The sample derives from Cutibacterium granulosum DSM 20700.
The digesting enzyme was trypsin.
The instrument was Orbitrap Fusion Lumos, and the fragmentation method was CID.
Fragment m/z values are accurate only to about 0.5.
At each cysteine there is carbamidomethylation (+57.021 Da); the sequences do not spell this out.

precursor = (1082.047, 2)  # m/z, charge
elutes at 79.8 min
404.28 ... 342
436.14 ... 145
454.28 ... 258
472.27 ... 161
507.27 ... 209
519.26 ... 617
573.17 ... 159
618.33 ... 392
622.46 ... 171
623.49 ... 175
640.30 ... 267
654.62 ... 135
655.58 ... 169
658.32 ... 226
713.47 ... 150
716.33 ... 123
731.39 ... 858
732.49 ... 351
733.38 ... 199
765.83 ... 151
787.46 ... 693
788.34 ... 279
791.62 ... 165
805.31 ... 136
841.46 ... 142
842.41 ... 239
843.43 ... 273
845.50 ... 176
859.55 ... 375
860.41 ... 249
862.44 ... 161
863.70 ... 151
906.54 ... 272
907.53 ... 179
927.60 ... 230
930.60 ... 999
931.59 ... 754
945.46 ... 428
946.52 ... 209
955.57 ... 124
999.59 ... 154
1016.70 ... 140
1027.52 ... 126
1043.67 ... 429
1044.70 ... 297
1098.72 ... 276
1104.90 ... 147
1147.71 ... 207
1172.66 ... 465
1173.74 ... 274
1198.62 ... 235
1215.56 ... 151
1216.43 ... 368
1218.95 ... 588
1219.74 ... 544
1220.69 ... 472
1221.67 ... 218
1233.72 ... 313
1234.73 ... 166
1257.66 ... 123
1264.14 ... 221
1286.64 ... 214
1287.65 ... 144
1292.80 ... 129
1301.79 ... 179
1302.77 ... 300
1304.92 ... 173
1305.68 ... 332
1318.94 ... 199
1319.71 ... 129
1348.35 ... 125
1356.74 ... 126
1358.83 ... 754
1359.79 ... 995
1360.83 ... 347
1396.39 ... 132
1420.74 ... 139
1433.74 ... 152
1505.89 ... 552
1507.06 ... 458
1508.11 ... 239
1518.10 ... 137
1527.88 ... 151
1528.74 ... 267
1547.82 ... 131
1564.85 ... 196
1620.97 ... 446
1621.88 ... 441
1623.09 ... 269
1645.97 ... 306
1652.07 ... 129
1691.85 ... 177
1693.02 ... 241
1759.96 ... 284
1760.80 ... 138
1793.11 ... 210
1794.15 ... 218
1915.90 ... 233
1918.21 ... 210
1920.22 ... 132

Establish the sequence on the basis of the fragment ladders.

Neutral precursor mass: 2162.079 Da, from m/z 1082.047 at charge 2+.

The y ions, taken from the C-terminus, build up from water plus a proton (19.018):
y 404.28: +385.26 = an unresolved gap
y 519.26: +114.98 = D
y 618.33: +99.07 = V
y 731.39: +113.06 = L/I
y 859.55: +128.16 = K/Q
y 930.60: +71.05 = A
y 1043.67: +113.07 = L/I
y 1172.66: +128.99 = E
y 1301.79: +129.13 = E
y 1358.83: +57.04 = G
y 1505.89: +147.06 = F
y 1620.97: +115.08 = D
y 1691.85: +70.88 = A
y 1793.11: +101.26 = T
Beyond the last y ion, up to the whole peptide (MH+): 369.98 = an unresolved gap

Reading from the N-terminal end, the b series starts at a proton (1.007):
b 472.27: +471.26 = an unresolved gap
b 658.32: +186.05 = possibly W, or A + D, or E + G, or S + V (order not shown)
b 805.31: +146.99 = F
b 862.44: +57.13 = G
b 1233.72: +371.28 = an unresolved gap
b 1759.96: +526.24 = an unresolved gap
b 1915.90: +155.94 = possibly R, or G + V (order not shown)
Between the last b ion and the whole peptide (MH+ - H2O): 229.18 = possibly D + N, or K/Q + T (order not shown)

Sequence with mass gaps: [gap 369.98]TADFGEELA(K/Q)LVD[gap 155.94][gap 229.18]. Each L may be isoleucine.

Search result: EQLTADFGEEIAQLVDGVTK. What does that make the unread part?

EQL weighs 370.185, for the gap of 369.98.
GV weighs 156.090, for the gap of 155.94.
TK weighs 229.143, for the gap of 229.18.
Whole peptide: calculated 2162.074 Da, measured 2162.079.

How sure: 0.99
Peak labels: y9 (930.60) | y7 (731.39) | y9 iso1 (931.59) | y13 (1358.83) | b7-H2O (787.46) | y5 (519.26) | y14 (1505.89) | y11 (1172.66) | y14 iso1 (1507.06) | y15 (1620.97) | y15 iso1 (1621.88) | y10 (1043.67) | y6 (618.33) | y8 (859.55) | y7 iso1 (732.49) | y4 (404.28) | b11 (1233.72) | y10 iso1 (1044.70) | b16 (1759.96) | y11 iso1 (1173.74) | b14-NH3 (1528.74) | b6-H2O (640.30) | b4-H2O (454.28) | y8 iso1 (860.41) | b18 (1915.90) | b6 (658.32) | y17 iso1 (1794.15) | b12-H2O (1286.64) | y17 (1793.11) | y12 (1301.79) | y16 (1691.85) | b8-NH3 (845.50) | b11 iso1 (1234.73) | b4 (472.27) | b8 (862.44) | b11-H2O (1215.56) | b14-H2O (1527.88) | y7-H2O (713.47) | y8-H2O (841.46) | b16 iso1 (1760.80) | b7 (805.31)